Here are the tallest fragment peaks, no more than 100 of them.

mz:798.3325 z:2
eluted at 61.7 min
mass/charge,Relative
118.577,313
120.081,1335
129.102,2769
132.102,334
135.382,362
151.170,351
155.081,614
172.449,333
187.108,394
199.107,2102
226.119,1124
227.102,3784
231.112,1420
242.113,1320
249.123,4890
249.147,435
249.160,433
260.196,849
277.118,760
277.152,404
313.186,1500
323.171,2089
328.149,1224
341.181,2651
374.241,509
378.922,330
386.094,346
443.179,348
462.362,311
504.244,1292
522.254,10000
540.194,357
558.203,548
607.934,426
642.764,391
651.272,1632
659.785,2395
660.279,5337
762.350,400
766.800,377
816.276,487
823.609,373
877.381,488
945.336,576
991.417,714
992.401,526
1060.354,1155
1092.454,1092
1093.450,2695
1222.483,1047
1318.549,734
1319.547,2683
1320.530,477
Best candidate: EFPETDDEEEN[Deamidated]KL
Match probability: 50%
Alternative assignments: nothing close
Observed mass: 1594.650 Da
Peak assignments:
- y11^2+, 660.28
- a2, 249.12
- y9, 1093.45
- y11, 1319.55
- y11-18^2+, 651.27
- imm(F), 120.08
- int PET, 328.15
- y10, 1222.48
- y2, 260.20
- b2, 277.12
- b8-18, 945.34
- int PETDD, 558.20
- y8, 992.40
- y7, 877.38
- y6, 762.35
- int PETD, 443.18
- y1, 132.10

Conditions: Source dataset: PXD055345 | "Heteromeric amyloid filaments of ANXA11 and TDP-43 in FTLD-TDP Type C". Source species: Homo sapiens. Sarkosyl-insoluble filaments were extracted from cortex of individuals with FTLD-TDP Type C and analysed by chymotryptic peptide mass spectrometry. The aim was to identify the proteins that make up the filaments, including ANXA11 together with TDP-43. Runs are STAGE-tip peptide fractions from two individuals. Digestion: chymotrypsin. These are HCD spectra acquired on Q Exactive Plus.